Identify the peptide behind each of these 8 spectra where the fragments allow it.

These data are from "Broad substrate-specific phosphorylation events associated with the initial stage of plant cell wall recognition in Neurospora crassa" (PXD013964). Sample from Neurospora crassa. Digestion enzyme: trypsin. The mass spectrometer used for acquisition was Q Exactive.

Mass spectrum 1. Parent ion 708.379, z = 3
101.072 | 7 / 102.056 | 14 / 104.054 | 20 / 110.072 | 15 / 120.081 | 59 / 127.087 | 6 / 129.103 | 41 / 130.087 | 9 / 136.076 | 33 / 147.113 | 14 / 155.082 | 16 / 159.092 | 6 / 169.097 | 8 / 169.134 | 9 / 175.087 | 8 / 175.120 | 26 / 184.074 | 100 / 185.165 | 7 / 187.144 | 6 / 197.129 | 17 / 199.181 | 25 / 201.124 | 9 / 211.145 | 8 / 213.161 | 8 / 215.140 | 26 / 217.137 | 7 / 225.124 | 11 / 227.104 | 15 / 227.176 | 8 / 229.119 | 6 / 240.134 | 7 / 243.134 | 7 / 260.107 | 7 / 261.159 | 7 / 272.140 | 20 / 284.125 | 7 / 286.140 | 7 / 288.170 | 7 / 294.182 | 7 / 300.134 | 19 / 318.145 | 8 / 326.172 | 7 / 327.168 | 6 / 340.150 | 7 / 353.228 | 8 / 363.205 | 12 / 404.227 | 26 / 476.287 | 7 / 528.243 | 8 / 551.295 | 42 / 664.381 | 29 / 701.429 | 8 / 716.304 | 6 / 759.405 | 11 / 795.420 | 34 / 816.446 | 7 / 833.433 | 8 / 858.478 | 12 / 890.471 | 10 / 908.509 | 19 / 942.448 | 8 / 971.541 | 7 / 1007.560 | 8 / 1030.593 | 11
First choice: EIDPPPALGPEVLMLFGTAR (confident)
Mods: none
Precursor neutral mass: 2122.115 Da
Residues whose order the peaks leave open: E1-I2, D3-L8, P10-E11, G17-A19
Fragment annotation: 175.120 (y1) | 404.227 (y4) | 551.295 (y5) | 664.381 (y6) | 795.420 (y7) | 908.509 (y8) | 1007.560 (y9) | 243.134 (b2) | 833.433 (b8) | 890.471 (b9) | 225.124 (b2-18) | 340.150 (b3-18) | 102.056 (a1) | 215.140 (a2) | 284.125 (int(GPE)) | 326.172 (int(IDP)) | 363.205 (int(PPPA)) | 476.287 (int(PPPAL)) | 104.054 (immonium M) | 120.081 (immonium F)

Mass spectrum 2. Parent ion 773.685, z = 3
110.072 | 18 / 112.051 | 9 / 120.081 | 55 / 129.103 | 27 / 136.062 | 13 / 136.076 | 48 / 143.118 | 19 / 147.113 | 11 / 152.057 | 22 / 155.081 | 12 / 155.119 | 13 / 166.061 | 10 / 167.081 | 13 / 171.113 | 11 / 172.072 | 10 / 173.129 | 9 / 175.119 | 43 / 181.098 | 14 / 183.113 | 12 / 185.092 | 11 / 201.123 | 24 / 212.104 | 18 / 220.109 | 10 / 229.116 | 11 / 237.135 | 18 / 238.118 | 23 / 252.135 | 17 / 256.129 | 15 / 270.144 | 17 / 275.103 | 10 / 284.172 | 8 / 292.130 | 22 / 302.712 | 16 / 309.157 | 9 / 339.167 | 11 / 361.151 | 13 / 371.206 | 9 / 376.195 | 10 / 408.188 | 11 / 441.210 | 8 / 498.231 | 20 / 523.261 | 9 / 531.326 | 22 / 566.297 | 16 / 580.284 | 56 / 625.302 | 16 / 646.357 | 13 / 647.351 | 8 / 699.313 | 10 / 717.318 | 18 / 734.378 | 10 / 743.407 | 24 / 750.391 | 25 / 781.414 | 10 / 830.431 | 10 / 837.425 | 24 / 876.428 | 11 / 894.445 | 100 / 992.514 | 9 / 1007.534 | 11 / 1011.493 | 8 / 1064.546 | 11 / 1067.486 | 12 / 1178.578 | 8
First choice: YQS(+79.97)PSATPGTANGIGSGIGFNSR (possible); alternatively YQSPSAT(+79.97)PGTANGIGSGIGFNSR (unlikely); alternatively YQSPS(+79.97)ATPGTANGIGSGIGFNSR (unlikely)
Precursor neutral mass: 2318.033 Da
Fragment annotation, assuming the first: 175.119 (y1) | 376.195 (y3) | 523.261 (y4) | 580.284 (y5) | 750.391 (y7) | 837.425 (y8) | 894.445 (y9) | 1007.534 (y10) | 1064.546 (y11) | 292.130 (b2) | 876.428 (y9-18) | 275.103 (b2-17) | 361.151 (b3-98) | 717.318 (b7-98) | 143.118 (int(GI-28)) | 155.081 (int(PG)) | 167.081 (int(PS-18)) | 171.113 (int(GI)) | 172.072 (int(NG)) | 185.092 (int(PS)) | 238.118 (int(PSA-18)) | 252.135 (int(ATP-18)) | 256.129 (int(PSA)) | 270.144 (int(ATP)) | 441.210 (int(PGTAN)) | 498.231 (int(PGTANG)) | 120.081 (immonium F) | 136.076 (immonium Y)

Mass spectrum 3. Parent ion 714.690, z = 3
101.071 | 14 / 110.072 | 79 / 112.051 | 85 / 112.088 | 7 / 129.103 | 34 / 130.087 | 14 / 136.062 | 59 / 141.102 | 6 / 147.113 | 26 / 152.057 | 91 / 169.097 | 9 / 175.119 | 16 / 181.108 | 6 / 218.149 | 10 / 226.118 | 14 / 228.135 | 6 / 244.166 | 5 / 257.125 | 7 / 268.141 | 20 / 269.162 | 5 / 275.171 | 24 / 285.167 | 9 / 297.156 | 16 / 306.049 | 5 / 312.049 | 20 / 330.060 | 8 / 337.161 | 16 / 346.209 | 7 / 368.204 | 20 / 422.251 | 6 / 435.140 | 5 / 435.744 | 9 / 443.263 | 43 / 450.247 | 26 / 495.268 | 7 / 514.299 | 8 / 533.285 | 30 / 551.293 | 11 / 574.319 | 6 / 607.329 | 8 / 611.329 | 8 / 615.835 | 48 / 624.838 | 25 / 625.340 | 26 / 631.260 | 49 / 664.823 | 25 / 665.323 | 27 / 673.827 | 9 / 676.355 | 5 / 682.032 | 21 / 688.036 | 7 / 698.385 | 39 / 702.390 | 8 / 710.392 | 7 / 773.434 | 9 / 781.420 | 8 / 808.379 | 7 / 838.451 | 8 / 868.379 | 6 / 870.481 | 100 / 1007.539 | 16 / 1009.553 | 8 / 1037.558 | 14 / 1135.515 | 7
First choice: RQT(+79.97)ATAVQQAHPAQQASIR (possible); alternatively RQTAT(+79.97)AVQQAHPAQQASIR (possible)
Precursor neutral mass: 2141.048 Da
Fragment annotation, assuming the first: 175.119 (y1) | 702.390 (y6) | 773.434 (y7) | 870.481 (y8) | 435.744 (y8(2+)) | 1007.539 (y9) | 285.167 (b2) | 808.379 (b7) | 495.268 (y9-18(2+)) | 268.141 (b2-17) | 368.204 (b3-98) | 611.329 (b6-98) | 710.392 (b7-98) | 838.451 (b8-98) | 1037.558 (b10-98) | 682.032 (parent-98(3+)) | 297.156 (int(PAQ)) | 337.161 (int(QAH)) | 101.071 (immonium Q) | 110.072 (immonium H) | 112.088 (immonium R-17)

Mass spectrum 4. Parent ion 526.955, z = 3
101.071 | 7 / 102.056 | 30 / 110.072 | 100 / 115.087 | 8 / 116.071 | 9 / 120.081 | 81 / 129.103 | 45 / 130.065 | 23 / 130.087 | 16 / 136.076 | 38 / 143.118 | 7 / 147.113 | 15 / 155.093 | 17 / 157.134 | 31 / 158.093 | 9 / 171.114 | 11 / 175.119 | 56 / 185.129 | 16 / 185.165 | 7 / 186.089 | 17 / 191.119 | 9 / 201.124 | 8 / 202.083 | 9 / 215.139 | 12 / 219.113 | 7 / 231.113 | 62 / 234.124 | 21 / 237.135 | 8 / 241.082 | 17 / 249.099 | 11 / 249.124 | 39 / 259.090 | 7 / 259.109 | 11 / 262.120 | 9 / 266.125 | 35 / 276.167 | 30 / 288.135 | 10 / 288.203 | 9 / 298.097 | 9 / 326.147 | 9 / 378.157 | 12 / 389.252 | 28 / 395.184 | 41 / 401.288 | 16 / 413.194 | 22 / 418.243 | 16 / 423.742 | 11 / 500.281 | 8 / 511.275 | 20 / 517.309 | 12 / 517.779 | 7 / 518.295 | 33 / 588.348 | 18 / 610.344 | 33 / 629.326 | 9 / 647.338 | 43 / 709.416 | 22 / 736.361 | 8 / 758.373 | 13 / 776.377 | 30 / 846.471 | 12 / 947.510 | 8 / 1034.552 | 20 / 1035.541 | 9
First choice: LANFVSTHVVHQAR (confident)
Mods: none
Precursor neutral mass: 1577.843 Da
Residues whose order the peaks leave open: L1-A2, N3-V5, S6-T7, H11-A13
Fragment annotation: 175.119 (y1) | 511.275 (y4) | 610.344 (y5) | 709.416 (y6) | 846.471 (y7) | 423.742 (y7(2+)) | 1034.552 (y9) | 517.779 (y9(2+)) | 185.129 (b2) | 158.093 (y1-17) | 157.134 (a2) | 326.147 (int(STH)) | 101.071 (immonium Q) | 110.072 (immonium H) | 120.081 (immonium F)

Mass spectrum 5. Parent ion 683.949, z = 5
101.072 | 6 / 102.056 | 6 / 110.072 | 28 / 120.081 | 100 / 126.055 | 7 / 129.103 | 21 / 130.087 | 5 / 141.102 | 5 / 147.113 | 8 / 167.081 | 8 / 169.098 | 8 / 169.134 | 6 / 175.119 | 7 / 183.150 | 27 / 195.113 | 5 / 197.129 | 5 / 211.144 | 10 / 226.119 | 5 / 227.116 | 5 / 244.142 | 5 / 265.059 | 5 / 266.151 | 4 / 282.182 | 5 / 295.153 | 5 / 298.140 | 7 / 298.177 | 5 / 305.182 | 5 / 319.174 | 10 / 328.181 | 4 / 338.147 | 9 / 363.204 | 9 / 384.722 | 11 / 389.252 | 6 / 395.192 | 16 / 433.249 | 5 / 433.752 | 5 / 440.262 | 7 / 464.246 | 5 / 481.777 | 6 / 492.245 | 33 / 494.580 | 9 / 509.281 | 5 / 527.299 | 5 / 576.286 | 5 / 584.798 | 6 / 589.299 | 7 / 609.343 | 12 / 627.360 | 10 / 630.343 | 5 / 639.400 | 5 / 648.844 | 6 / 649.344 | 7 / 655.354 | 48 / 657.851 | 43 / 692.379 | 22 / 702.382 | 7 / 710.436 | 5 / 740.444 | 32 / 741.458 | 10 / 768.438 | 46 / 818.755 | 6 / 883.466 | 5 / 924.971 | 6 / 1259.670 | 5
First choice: SRPVSQLPPPAEPISSSGFPS(+79.97)PATTHAHLNKK (probable)
Mods: phosphorylation on S21
Precursor neutral mass: 3414.709 Da
Residues whose order the peaks leave open: S1-R2, P3-V4, P10-E12, P13-F19, P20-S21, P22-H26, H28-L29, N30-K31
Fragment annotation: 147.113 (y1) | 389.252 (y3) | 639.400 (y5) | 710.436 (y6) | 609.343 (y11(2+)) | 494.580 (y13(3+)) | 244.142 (b2) | 440.262 (b4) | 527.299 (b5) | 655.354 (b6) | 328.181 (b6(2+)) | 768.438 (b7) | 384.722 (b7(2+)) | 433.249 (b8(2+)) | 481.777 (b9(2+)) | 1259.670 (b12) | 630.343 (b12(2+)) | 129.103 (y1-18) | 130.087 (y1-17) | 692.379 (y13-98(2+)) | 924.971 (y18-98(2+)) | 227.116 (b2-17) | 509.281 (b5-18) | 319.174 (b6-18(2+)) | 627.360 (a6) | 740.444 (a7) | 141.102 (int(PA-28)) | 169.098 (int(PA)) | 169.134 (int(PV-28)) | 183.150 (int(LP-28)) | 195.113 (int(PP)) | 197.129 (int(PV)) | 211.144 (int(LP)) | 265.059 (int(PS(+79.97))) | 266.151 (int(PPA)) | 298.140 (int(PAE)) | 298.177 (int(PIS)) | 363.204 (int(PPPA)) | 395.192 (int(PPAE)) | 492.245 (int(PPPAE)) | 589.299 (int(PPPAEP)) | 101.072 (immonium Q) | 102.056 (immonium E) | 110.072 (immonium H) | 120.081 (immonium F) | 433.752 (b8(2+)+i)

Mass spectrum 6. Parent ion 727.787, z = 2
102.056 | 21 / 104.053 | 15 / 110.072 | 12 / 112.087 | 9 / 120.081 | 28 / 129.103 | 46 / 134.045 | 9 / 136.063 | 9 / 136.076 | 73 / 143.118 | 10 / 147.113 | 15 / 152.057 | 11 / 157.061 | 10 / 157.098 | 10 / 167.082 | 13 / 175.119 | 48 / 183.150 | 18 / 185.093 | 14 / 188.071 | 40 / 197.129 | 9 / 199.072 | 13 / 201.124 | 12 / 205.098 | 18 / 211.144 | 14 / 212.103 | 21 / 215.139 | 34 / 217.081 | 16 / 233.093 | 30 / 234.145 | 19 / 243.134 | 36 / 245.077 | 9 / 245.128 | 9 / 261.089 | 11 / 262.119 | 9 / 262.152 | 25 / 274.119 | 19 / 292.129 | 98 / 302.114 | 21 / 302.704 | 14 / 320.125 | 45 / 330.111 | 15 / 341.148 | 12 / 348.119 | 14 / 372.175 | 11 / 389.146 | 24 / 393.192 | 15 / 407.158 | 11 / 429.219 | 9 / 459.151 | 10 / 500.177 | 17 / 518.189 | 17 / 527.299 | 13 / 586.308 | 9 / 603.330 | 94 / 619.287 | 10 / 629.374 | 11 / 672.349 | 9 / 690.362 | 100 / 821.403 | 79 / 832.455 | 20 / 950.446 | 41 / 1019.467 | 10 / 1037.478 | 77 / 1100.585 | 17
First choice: SS(+79.97)YSEMSPLMSR (likely); alternatively S(+79.97)SYSEMSPLMSR (unlikely)
Precursor neutral mass: 1453.559 Da
Fragment annotation, assuming the first: 175.119 (y1) | 262.152 (y2) | 393.192 (y3) | 603.330 (y5) | 690.362 (y6) | 821.403 (y7) | 950.446 (y8) | 1037.478 (y9) | 245.128 (y2-17) | 586.308 (y5-17) | 672.349 (y6-18) | 1019.467 (y9-18) | 157.061 (b2-98) | 320.125 (b3-98) | 407.158 (b4-98) | 157.098 (int(SP-28)) | 167.082 (int(SP-18)) | 183.150 (int(PL-28)) | 185.093 (int(SP)) | 199.072 (int(SE-18)) | 211.144 (int(PL)) | 217.081 (int(SE)) | 261.089 (int(EM)) | 429.219 (int(MSPL)) | 102.056 (immonium E) | 104.053 (immonium M) | 112.087 (immonium R-17) | 136.076 (immonium Y)

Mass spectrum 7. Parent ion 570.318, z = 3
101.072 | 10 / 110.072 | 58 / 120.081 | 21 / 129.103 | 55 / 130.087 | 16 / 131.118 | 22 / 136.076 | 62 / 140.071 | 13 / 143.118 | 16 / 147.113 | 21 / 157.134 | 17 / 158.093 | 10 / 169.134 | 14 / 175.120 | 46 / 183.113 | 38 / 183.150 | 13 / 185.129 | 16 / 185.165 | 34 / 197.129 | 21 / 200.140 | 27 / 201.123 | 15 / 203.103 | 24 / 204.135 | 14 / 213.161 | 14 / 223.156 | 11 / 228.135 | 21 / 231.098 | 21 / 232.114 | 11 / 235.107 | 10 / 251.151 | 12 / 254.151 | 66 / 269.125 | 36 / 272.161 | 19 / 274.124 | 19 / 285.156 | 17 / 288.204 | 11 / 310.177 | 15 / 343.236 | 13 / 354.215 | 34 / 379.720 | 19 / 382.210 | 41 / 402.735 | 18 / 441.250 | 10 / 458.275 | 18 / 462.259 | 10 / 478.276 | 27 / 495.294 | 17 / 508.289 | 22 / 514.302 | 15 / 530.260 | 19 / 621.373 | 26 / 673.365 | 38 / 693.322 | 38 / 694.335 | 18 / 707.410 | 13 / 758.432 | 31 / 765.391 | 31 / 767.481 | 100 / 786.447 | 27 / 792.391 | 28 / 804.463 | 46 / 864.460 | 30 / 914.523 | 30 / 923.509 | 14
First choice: KTGDQYVIPGNIIYK (probable)
Mods: none
Precursor neutral mass: 1707.932 Da
Residues whose order the peaks leave open: K1-Q5, G10-I13
Fragment annotation: 147.113 (y1) | 310.177 (y2) | 707.410 (y6) | 804.463 (y7) | 402.735 (y7(2+)) | 530.260 (b5) | 693.322 (b6) | 792.391 (b7) | 129.103 (y1-18) | 130.087 (y1-17) | 101.072 (immonium Q) | 136.076 (immonium Y)

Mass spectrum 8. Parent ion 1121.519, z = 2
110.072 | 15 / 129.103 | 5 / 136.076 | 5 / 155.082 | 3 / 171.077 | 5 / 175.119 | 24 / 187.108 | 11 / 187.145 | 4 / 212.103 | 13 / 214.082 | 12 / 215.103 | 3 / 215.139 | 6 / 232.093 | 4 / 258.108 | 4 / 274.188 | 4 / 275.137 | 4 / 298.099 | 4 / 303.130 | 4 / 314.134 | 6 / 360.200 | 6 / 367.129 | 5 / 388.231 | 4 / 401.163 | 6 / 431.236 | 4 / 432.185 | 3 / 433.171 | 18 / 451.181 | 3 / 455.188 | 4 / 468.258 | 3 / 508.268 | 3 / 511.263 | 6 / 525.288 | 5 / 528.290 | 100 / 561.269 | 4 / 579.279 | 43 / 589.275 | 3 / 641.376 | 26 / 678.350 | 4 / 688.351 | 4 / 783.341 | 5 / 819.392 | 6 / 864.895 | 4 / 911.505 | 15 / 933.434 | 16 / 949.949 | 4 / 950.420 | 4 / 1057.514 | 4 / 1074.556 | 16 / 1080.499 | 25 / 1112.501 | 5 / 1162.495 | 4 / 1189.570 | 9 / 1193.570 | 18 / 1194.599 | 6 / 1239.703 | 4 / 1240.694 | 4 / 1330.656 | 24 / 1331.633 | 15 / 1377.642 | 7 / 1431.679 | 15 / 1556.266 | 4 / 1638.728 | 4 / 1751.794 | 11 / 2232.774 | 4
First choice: DVEGLC(+57.02)HTHLFNMYHNVR (confident)
Mods: carbamidomethylation on C6
Precursor neutral mass: 2241.023 Da
Residues whose order the peaks leave open: D1-V2, C6-H7
Fragment annotation: 175.119 (y1) | 274.188 (y2) | 388.231 (y3) | 525.288 (y4) | 688.351 (y5) | 819.392 (y6) | 933.434 (y7) | 1080.499 (y8) | 1193.570 (y9) | 1330.656 (y10) | 1431.679 (y11) | 864.895 (y13(2+)) | 949.949 (y15(2+)) | 215.103 (b2) | 401.163 (b4) | 508.268 (y4-17) | 187.108 (a2) | 1112.501 (parent-18(2+)) | 110.072 (immonium H) | 136.076 (immonium Y)